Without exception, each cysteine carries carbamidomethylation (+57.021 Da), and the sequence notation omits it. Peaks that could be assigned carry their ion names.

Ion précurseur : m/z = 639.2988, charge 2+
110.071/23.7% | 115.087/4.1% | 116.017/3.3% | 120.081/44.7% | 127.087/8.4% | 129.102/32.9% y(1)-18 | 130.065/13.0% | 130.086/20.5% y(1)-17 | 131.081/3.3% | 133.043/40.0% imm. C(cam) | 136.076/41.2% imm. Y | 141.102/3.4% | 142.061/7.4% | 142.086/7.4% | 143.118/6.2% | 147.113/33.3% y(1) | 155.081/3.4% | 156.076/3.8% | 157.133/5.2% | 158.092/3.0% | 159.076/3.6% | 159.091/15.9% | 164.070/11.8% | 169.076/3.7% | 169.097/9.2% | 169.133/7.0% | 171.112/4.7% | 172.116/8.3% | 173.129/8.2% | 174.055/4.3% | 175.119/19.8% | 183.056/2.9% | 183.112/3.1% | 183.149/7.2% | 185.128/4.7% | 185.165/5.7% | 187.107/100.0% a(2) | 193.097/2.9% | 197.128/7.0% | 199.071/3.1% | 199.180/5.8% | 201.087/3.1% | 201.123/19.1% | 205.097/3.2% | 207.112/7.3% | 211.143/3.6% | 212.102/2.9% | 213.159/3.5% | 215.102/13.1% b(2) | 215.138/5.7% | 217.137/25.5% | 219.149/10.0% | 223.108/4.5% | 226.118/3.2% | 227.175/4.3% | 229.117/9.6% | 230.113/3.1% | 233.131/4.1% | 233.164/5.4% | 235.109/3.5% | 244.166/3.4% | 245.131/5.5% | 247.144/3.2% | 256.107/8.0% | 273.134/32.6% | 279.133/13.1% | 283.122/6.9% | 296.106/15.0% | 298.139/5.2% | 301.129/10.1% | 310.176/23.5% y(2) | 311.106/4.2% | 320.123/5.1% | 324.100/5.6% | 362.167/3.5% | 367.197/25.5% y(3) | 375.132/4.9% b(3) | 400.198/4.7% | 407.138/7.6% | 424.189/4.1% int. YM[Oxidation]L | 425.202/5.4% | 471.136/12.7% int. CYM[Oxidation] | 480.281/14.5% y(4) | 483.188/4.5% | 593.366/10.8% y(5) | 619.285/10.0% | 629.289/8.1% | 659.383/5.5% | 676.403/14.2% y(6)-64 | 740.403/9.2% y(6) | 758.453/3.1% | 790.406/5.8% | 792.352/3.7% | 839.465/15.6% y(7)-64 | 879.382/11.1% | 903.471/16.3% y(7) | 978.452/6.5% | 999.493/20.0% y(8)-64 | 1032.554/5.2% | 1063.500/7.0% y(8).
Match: DVCYM[Oxidation]LLGYK [very high, 99%]
Molecular formula: C57H88N12O17S2
Theoretical neutral mass: 1276.5832 Da
Bond coverage: 8 of 9
Observed mass: 1276.583 Da
Order taken from the database: D1-V2

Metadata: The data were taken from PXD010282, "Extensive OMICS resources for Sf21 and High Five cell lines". Species listed for the study: Spodoptera frugiperda and Trichoplusia ni. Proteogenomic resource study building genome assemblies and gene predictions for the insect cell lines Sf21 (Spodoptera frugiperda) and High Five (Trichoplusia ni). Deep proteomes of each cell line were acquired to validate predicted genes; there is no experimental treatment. Conditions of this sample: strain: Sf21; material: cells; extract: tryptic peptides, high pH reversed-phase prefractionated; method: MaxQuant Andromeda peak list, HCD FTMS. Proteolysis was carried out with trypsin. Peaks come from MaxQuant's processed lists, in which most multiply charged fragments are given as 1+.